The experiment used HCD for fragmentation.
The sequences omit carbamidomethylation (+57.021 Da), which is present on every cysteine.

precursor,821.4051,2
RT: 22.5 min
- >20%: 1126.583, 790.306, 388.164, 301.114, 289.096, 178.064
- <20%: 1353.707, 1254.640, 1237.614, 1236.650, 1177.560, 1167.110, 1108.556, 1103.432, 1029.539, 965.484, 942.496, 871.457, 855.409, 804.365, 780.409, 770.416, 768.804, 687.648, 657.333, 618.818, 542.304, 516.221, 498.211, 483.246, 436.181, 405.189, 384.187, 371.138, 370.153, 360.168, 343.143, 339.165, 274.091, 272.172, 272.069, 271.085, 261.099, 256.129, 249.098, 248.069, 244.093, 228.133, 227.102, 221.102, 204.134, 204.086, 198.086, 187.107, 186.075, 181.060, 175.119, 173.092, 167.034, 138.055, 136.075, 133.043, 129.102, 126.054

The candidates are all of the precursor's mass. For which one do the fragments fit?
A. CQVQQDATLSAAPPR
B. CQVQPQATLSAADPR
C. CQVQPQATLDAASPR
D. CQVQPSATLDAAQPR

Select D (CQVQPSATLDAAQPR).

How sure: 99%
Ion assignments: 1126.583 (y11), 289.096 (b2), 388.164 (b3), 542.304 (y5), 1254.640 (y12), 133.043 (a1), 272.172 (y2), 1353.707 (y13), 272.069 (b2-NH3), 516.221 (b4), 618.818 (y12-H2O^2+), 657.333 (y6), 228.133 (internal-QV), 1237.614 (y12-NH3), 871.457 (y8), 360.168 (a3), 175.119 (y1), 370.153 (b3-H2O), 271.085 (b2-H2O), 770.416 (y7), 1029.539 (y10), 942.496 (y9), 256.129 (internal-PSA), 261.099 (a2), 371.138 (b3-NH3), 173.092 (internal-AT), 498.211 (b4-H2O), 384.187 (internal-QPSA)